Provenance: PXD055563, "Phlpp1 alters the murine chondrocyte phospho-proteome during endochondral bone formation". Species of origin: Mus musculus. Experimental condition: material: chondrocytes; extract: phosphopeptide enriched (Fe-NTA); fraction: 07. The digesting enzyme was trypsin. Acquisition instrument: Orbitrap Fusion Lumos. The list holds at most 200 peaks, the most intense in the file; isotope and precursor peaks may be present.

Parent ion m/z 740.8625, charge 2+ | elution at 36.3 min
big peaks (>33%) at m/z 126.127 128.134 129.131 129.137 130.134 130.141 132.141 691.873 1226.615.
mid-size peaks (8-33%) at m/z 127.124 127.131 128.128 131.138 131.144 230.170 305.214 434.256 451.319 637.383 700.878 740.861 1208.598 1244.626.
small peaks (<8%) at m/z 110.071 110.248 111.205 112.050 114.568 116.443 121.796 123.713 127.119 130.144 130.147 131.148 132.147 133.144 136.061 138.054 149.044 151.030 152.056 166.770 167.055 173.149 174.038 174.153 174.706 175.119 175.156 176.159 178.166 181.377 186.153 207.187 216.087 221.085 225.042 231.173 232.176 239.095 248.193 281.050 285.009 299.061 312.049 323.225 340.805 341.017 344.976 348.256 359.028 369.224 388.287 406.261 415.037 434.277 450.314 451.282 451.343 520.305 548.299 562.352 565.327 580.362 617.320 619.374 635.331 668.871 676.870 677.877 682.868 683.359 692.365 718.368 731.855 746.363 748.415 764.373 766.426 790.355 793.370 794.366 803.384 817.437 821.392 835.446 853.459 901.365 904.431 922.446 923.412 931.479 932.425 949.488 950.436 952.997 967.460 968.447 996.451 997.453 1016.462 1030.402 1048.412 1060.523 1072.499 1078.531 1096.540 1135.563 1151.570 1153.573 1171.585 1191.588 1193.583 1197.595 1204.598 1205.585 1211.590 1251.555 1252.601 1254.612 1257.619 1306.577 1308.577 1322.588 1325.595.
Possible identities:
#1 [TMTpro]-ENS[Phospho]EGEK[TMTpro]	confident
Elemental formula: C46[13C]14H100N11[15N]4O25P | Explained intensity: 64% | Species: Mus musculus | Precursor neutral mass: 1479.710 Da
Ion assignments:
691.873,precursor-H3PO4^2
128.134,reporter
129.137,reporter
130.134,reporter
130.141,reporter
126.127,reporter
129.131,reporter
132.141,reporter
131.138,reporter
128.128,reporter
127.131,reporter
131.144,reporter
127.124,reporter
451.319,y_1
434.256,b_1
637.383,y_3
740.861,precursor^2
305.214,tag ion
548.299,b_2
932.425,b_6-H3PO4
949.488,y_6-H3PO4
617.320,b_3-H3PO4
746.363,b_4-H3PO4
835.446,y_5-H3PO4
766.426,y_4
406.261,a_1
580.362,y_2
748.415,y_4-H2O
803.384,b_5-H3PO4
1030.402,b_6
731.855,precursor-H2O^2
520.305,a_2
132.147,reporter
619.374,y_3-H2O
131.148,reporter
130.144,reporter
130.147,reporter
901.365,b_5
562.352,y_2-H2O
133.144,reporter
127.119,reporter